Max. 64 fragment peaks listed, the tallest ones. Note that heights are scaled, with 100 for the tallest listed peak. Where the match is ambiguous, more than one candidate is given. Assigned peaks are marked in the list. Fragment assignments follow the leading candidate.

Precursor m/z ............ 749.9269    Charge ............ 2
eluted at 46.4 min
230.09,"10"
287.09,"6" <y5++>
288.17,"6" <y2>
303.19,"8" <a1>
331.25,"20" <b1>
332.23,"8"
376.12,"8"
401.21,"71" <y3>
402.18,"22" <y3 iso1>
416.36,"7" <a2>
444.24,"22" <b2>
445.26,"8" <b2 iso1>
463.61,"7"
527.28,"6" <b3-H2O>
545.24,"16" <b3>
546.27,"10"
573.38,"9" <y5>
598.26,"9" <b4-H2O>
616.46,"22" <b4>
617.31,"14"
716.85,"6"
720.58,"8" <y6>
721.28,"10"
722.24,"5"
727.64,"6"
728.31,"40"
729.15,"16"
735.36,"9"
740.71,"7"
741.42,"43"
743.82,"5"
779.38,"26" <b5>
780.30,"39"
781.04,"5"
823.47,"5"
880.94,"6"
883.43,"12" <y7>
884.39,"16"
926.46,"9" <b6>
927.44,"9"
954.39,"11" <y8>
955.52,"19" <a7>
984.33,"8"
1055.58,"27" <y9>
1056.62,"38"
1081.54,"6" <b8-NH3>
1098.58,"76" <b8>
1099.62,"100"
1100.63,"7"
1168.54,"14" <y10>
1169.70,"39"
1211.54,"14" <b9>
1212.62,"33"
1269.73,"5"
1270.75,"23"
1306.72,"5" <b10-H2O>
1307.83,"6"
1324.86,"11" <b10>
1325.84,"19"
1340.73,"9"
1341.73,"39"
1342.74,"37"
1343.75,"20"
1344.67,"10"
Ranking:
1. [TMT6plex]-TITAYFGDLIR | 99%
Modified residues: a TMT 6/10/11-plex tag on the N-terminus
Formula: C67[13C]4H112N15[15N]O19
Error: -0.1 ppm
Matched intensity: 41%
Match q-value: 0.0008
Protein's organism: Homo sapiens
Order not fixed by the main ion series: G7-D8

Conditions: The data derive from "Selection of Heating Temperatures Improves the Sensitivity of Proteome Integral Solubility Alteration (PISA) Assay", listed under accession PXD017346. Organism(s): Homo sapiens. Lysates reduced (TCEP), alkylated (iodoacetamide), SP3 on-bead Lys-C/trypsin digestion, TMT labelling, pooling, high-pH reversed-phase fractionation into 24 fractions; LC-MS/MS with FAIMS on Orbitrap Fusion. Conditions of this sample: material: cell line lysate. enzyme=trypsin. Acquired on Orbitrap Fusion with CID. Fragments were measured at unit resolution, so match them within 0.5 m/z.